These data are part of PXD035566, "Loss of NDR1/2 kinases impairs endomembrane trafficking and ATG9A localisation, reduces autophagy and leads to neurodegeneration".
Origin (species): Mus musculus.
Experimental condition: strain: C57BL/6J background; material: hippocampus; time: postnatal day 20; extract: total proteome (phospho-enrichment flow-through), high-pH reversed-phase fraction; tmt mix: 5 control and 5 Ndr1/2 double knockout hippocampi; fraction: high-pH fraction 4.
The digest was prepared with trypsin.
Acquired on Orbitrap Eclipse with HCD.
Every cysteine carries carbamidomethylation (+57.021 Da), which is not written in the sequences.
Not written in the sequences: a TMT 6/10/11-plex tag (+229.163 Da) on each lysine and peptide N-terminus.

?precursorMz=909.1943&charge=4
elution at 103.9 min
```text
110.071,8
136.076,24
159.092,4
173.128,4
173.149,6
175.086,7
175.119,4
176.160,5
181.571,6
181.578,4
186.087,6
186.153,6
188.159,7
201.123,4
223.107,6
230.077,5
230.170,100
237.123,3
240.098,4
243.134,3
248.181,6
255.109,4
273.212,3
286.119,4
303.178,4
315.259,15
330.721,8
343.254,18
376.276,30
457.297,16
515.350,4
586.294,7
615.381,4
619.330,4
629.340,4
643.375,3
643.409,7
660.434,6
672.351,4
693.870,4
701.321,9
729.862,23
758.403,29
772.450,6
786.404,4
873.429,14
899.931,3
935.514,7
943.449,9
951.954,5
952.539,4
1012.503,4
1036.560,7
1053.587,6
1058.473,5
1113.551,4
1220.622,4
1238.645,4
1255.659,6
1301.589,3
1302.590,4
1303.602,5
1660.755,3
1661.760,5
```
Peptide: LNWDDRTVNDLEDSYGQQW[+15.9949]TYEQRK
ID confidence: 0.90
Next best: n/a
Molecular formula: C153[13C]8H239N41[15N]2O53; Mass error: -1.6 ppm; Backbone bonds with an ion: 14 of 24; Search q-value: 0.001; Protein match: Sodium/potassium-transporting ATPase subunit alpha-3 (Atp1a3, Q6PIC6); Location: 878-902; Measured neutral mass: 3632.748 Da
Interpreted peaks: 136.076 is Imm-Y, 159.092 is Imm-W, 173.128 is int(TV-28), 186.087 is int(GQ), 201.123 is int(TV), 230.077 is int(ND), 230.170 is cleaved tag, 243.134 is int(LE), 315.259 is a1, 330.721 is y3(2+), 343.254 is b1, 376.276 is y1, 457.297 is b2, 515.350 is y2-17, 615.381 is a3, 619.330 is y7-18(2+), 643.375 is b3, 643.409 is y3-17, 660.434 is y3, 672.351 is b9(2+), 729.862 is b10(2+), 758.403 is b4, 772.450 is y4-17, 786.404 is b11(2+), 873.429 is b5, 899.931 is b13-17(2+), 935.514 is y5-17, 943.449 is b14-17(2+), 951.954 is b14(2+), 952.539 is y5, 1012.503 is b6-17, 1036.560 is y6-17, 1053.587 is y6, 1113.551 is b7-17, 1238.645 is y7-17, 1255.659 is y7